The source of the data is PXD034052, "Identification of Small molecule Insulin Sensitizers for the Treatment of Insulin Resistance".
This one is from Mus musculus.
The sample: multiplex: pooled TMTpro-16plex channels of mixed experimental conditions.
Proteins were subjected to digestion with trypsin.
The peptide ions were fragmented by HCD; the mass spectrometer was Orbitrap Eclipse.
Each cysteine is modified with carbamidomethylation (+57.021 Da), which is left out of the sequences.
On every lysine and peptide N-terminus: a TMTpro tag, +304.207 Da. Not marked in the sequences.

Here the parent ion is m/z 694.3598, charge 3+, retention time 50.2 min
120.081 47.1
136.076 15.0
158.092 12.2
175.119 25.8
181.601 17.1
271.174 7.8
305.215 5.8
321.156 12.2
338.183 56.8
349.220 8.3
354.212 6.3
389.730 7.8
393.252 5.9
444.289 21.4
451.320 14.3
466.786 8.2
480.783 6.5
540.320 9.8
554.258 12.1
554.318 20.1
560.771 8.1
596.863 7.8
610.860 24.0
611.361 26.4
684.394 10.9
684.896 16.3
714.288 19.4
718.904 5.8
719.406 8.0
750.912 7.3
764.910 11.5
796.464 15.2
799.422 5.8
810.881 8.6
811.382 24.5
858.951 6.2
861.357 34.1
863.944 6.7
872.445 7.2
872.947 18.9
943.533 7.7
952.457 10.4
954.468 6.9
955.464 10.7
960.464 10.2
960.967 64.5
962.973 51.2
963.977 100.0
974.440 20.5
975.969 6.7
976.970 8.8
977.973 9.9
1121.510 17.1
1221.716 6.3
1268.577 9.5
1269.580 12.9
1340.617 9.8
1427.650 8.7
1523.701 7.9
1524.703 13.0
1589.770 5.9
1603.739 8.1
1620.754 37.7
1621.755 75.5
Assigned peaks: y(1)+ +R (175.12), y(2)+ +Y (338.18), y(4)+ +SE (554.26), y(5)+ +C (714.29), y(6)+ +F (861.36), y(7)+ +L (974.44), y(8)+ +F (1121.51), y(9)+ +F (1268.58), y(12)+ +PSA (1523.70), y(13)+ +P (1620.75), y(13)++ (810.88), b(6)++ (480.78), b(7)++ +F (554.32), b(8)++ +L (610.86), b(9)++ +F (684.39), b(12)++ +CSE (872.45), y(1)-NH3+ (158.09), y(2)-NH3+ (321.16), y(13)-NH3+ (1603.74), b(2)-NH3++ (271.17), b(5)-NH3+ (796.46), b(6)-NH3+ (943.53), immonium F (120.08), immonium Y (136.08), whole tag (305.22), b(8)++ M+1 (611.36), b(9)++ M+1 (684.90), y(9)+ M+1 (1269.58), y(12)+ M+1 (1524.70)
Call: RPPSAFFLFCSEYR (prob. 0.99)
Mods: only the fixed ones; Molecular formula: C91[13C]7H142N22[15N]2O24S; Theoretical neutral mass: 2080.0525 Da; Share of listed intensity explained: 47%; Protein match: High mobility group protein B1 (Hmgb1, P63158); Residues: 97-110; Measured neutral mass: 2080.058 Da